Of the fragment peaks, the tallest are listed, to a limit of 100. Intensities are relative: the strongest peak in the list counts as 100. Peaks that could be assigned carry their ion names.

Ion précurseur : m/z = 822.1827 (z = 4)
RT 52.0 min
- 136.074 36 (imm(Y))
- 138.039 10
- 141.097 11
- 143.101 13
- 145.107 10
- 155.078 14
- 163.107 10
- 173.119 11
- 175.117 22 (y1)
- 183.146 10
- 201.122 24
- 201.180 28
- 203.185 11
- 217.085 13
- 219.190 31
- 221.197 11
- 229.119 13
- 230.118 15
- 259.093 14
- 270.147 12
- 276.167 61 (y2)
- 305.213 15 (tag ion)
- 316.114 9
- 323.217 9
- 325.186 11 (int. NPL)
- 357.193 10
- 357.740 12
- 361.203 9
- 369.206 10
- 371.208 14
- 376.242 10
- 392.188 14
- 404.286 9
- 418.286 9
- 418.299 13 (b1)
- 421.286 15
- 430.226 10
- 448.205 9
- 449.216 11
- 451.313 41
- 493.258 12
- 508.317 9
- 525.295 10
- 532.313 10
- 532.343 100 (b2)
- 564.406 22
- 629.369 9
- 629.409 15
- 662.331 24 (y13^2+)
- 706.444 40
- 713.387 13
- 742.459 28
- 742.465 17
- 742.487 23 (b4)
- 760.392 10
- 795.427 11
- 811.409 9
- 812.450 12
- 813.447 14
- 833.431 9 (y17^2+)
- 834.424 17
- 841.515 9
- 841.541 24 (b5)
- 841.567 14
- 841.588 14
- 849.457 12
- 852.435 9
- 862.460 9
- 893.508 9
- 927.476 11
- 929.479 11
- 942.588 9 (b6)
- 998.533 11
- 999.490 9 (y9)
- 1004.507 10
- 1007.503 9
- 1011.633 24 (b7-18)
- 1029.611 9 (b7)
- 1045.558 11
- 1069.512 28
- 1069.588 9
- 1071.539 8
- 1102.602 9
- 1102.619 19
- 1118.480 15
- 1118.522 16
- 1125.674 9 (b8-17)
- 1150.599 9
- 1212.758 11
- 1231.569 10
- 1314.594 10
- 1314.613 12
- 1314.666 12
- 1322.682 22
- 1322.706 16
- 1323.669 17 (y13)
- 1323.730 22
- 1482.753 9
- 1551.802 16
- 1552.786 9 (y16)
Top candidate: (+304.21)-LNPLVTSLSLYDIAGTPGVAADVSHVN(+0.98)TR (prob. 60%)
Precursor neutral mass: 3284.702 Da

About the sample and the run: The sample was obtained from Arachis hypogaea. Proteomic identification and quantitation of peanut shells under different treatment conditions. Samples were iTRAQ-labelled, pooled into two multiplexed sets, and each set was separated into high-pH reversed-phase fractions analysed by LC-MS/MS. Experimental condition: run type: fraction series; material: shell; extract: high-pH reversed-phase peptide fraction; itraq channels: mixed treatment conditions. Proteins were proteolysed with trypsin. Mass spectrometer: TripleTOF 5600.